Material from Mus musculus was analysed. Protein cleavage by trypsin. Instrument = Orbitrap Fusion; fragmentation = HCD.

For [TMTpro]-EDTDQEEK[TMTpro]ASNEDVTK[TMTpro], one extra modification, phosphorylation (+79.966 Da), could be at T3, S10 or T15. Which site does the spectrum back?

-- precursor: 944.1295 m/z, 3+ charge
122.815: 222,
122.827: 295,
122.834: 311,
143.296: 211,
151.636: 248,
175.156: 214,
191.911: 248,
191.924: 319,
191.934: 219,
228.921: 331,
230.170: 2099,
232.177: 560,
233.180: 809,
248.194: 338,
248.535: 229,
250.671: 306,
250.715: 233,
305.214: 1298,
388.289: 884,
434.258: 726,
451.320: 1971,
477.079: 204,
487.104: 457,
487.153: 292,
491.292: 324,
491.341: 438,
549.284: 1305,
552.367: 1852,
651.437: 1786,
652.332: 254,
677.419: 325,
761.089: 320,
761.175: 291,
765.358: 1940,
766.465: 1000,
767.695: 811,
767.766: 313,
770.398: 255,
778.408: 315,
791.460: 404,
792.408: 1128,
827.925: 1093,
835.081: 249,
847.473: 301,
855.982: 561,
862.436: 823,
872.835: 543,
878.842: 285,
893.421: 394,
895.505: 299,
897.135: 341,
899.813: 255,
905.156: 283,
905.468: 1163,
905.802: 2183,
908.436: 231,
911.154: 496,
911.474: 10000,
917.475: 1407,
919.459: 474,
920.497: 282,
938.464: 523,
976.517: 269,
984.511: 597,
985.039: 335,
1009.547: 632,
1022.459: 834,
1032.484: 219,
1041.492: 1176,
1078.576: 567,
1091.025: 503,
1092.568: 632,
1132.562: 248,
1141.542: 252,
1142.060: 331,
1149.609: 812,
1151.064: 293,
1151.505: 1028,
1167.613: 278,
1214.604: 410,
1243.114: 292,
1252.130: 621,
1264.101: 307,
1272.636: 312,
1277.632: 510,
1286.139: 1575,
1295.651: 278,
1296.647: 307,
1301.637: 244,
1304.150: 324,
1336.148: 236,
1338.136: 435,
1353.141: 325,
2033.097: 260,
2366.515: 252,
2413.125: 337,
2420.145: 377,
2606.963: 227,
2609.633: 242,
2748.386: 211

[TMTpro]-EDTDQEEK[TMTpro]AS[Phospho]NEDVTK[TMTpro], with S10 as the site. What is seen for y2 at 552.367, y3 at 651.437 and y4 at 766.465 fits S10 and does not fit T15. Fits S10, not T3: b4 at 765.358, b8^2 at 792.408 and b9^2 at 827.925.

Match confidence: firm
Annotated peaks: [(911.474, "prec-H3PO4^3"), (451.320, "y1"), (765.358, "b4"), (552.367, "y2"), (651.437, "y3"), (549.284, "b2"), (305.214, "intact tag"), (1041.492, "b13-H3PO4^2"), (792.408, "b8^2"), (827.925, "b9^2"), (1151.505, "b7"), (766.465, "y4"), (1022.459, "b6"), (862.436, "b10-H3PO4^2"), (1149.609, "y8-H3PO4"), (434.258, "b1"), (1092.568, "y14-H3PO4^2"), (1009.547, "y6"), (1078.576, "y7-H3PO4"), (855.982, "y10-H3PO4^2"), (938.464, "prec-NH3^3"), (1091.025, "y13^2"), (919.459, "b11-H3PO4^2"), (791.460, "y9-H3PO4^2"), (893.421, "b5"), (895.505, "y5"), (920.497, "y11-H3PO4^2"), (1132.562, "y14-H2O^2")]